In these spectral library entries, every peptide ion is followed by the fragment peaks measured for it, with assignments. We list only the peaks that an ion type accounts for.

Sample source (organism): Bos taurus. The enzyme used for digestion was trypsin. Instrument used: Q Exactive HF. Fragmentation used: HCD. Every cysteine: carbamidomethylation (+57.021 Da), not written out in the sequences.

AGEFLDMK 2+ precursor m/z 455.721
<peaks>
- 147.113:1000 (y1)
- 258.108:265 (b3)
- 278.154:904 (y2)
- 393.182:507 (y3)
- 506.265:335 (y4)
- 653.332:620 (y5)
- 839.393:460 (y7)
</peaks>
Reliability: high